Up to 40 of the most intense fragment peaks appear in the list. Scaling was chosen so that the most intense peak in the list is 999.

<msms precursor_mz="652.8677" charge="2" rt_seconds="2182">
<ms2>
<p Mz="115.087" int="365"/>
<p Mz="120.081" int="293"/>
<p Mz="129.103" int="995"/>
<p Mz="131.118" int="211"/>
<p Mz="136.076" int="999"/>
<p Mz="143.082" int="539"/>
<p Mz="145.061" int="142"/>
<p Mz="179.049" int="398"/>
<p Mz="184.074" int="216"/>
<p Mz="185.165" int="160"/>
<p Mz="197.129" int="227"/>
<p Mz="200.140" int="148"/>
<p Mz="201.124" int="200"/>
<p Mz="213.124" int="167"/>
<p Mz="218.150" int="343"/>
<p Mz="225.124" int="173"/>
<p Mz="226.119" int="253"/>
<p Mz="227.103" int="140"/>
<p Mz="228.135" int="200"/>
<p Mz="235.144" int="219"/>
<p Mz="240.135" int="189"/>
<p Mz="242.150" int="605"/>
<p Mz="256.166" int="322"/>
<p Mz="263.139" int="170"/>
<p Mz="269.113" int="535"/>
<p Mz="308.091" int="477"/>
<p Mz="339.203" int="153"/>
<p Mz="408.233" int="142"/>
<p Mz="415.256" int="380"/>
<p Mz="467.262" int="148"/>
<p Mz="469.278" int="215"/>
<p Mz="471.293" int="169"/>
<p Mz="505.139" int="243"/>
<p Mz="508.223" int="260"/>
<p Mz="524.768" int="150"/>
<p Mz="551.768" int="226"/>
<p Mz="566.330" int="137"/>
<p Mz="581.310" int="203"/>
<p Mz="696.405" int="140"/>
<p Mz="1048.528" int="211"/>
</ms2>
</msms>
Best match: IQKTPQIQVYS - 98%
Formula: C59H97N15O18 | Monoisotopic mass: 1303.7136 Da | Share of listed intensity explained: 29% | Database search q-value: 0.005 | Protein's organism: Mus musculus | Observed mass: 1303.721 Da | Residues whose order the peaks leave open: I1-Q2, K3-T4, P5-Q6, I7-Q8, Y10-S11
Peak annotations: 269.113 (y2); 242.150 (b2); 471.293 (b4); 696.405 (b6); 469.278 (b8 2+); 225.124 (b2-NH3); 339.203 (int PQI); 467.262 (int PQIQ); 566.330 (int PQIQV); 136.076 (immonium Y)

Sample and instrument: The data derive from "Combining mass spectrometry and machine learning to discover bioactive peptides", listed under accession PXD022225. The sample is from Mus musculus. The samples were not digested with a protease. Ion dissociation was performed by HCD.